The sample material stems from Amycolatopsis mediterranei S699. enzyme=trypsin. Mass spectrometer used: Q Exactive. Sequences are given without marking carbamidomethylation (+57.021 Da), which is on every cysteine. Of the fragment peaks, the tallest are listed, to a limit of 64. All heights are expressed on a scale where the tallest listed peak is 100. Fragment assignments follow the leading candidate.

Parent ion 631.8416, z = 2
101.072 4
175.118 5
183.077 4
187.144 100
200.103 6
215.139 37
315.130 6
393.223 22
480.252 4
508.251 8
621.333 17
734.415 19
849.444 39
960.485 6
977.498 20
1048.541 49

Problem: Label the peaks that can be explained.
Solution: 175.118: y1 +R, 393.223: y3 +AF, 508.251: y4 +D, 621.333: y5 +L, 734.415: y6 +L, 849.444: y7 +D, 977.498: y8 +Q, 1048.541: y9 +A, 215.139: b2 +TL, 960.485: y8-17, 480.252: y8-18^2, 187.144: a2, 200.103: internal-AQ, 315.130: internal-AQD, 101.072: immonium Q

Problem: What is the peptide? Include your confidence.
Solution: TLAQDLLDAFR (99%)

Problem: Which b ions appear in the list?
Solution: b2.

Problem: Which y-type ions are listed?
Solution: y1, y3, y4, y5, y6, y7, y8 and y9.

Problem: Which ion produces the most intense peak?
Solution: m/z 187.144 = a2; the first 2 residues (TL), charge 1+, minus CO.

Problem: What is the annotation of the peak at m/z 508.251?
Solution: At m/z 508.251: y4, corresponding to the last 4 residues (DAFR), charge 1+.